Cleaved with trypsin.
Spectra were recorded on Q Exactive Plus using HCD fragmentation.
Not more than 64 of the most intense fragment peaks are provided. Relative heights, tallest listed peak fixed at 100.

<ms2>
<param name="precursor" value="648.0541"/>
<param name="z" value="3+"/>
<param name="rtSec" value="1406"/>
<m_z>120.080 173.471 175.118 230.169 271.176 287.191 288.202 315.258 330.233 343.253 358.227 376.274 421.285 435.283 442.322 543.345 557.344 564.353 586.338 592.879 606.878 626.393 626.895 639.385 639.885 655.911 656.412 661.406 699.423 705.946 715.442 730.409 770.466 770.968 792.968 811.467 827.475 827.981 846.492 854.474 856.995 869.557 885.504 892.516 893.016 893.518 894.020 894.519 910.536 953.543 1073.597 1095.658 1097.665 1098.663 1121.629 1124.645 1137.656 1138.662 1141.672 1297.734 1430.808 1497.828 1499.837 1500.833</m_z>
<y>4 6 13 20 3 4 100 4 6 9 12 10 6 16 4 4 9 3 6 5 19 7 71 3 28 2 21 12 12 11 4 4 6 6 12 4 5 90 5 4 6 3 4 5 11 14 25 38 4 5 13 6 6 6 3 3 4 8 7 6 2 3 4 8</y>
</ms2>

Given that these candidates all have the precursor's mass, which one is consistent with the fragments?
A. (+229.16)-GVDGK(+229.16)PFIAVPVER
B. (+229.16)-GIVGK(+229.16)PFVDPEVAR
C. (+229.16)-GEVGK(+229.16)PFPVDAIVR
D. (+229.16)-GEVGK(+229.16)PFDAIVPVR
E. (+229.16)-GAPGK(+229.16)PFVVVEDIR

Result: E, (+229.16)-GAPGK(+229.16)PFVVVEDIR.

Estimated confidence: 99%
Fragment annotation: y1 at 175.118, y2 at 288.202, y6 at 730.409, y9 at 1073.597, y12^2 at 792.968, b1 at 287.191, b2 at 358.227, b5 at 869.557, b5^2 at 435.283, b7^2 at 557.344, b8^2 at 606.878, b9^2 at 656.412, b10^2 at 705.946, b11^2 at 770.466, b12^2 at 827.981, y2-NH3 at 271.176, y7-H2O at 811.467, a2 at 330.233, imm F at 120.080, tag ion at 230.169, b11^2 iso1 at 770.968